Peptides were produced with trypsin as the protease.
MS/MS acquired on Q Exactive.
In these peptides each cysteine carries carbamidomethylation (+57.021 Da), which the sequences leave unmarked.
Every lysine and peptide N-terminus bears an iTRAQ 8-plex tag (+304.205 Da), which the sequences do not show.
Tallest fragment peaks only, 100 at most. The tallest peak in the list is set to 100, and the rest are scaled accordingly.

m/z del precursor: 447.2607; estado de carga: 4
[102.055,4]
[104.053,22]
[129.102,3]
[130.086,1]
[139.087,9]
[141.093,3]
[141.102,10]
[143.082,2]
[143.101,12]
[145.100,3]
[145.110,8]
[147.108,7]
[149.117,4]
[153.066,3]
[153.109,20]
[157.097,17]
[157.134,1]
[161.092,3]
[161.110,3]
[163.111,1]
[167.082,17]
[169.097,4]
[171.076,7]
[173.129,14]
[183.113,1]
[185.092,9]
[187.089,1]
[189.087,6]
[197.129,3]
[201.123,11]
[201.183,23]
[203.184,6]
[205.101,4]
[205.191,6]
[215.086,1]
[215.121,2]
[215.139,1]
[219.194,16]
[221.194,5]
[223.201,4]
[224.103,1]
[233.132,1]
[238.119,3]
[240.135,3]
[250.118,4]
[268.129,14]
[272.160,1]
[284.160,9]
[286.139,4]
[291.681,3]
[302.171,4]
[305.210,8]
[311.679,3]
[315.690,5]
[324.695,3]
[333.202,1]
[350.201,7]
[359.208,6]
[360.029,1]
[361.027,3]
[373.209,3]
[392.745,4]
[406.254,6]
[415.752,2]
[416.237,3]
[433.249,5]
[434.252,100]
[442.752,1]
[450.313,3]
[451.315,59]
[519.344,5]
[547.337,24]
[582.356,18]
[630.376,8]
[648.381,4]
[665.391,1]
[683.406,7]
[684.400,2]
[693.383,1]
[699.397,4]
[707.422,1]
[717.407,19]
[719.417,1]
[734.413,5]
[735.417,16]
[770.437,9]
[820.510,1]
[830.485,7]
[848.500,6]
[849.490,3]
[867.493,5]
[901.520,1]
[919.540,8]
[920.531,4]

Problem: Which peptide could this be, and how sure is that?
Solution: {"EITSLAPSTMK": "99%"}

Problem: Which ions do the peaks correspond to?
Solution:
| m/z | ion |
|---|---|
| 102.055 | Imm-E |
| 104.053 | Imm-M |
| 141.102 | internal AP-CO |
| 157.097 | internal PS-CO |
| 161.092 | internal TS-CO |
| 167.082 | internal PS-H2O |
| 169.097 | internal AP |
| 171.076 | internal TS-H2O |
| 173.129 | internal SL-CO |
| 183.113 | internal SL-H2O |
| 185.092 | internal PS |
| 189.087 | internal TS |
| 197.129 | internal IT-H2O |
| 201.123 | internal SL |
| 215.139 | internal IT |
| 268.129 | internal PST-H2O |
| 272.160 | internal SLA |
| 284.160 | internal ITS-H2O |
| 286.139 | internal PST |
| 291.681 | y2^2 |
| 302.171 | internal ITS |
| 305.210 | intact tag |
| 333.202 | y3-H2O^2 |
| 373.209 | internal TSLA |
| 406.254 | a1 |
| 434.252 | b1 |
| 442.752 | precursor-H2O^4 |
| 451.315 | y1 |
| 519.344 | a2 |
| 547.337 | b2 |
| 582.356 | y2 |
| 630.376 | b3-H2O |
| 648.381 | b3 |
| 665.391 | y3-H2O |
| 683.406 | y3 |
| 707.422 | a4 |
| 717.407 | b4-H2O |
| 735.417 | b4 |
| 770.437 | y4 |
| 820.510 | a5 |
| 830.485 | b5-H2O |
| 848.500 | b5 |
| 867.493 | y5 |
| 901.520 | b6-H2O |
| 919.540 | b6 |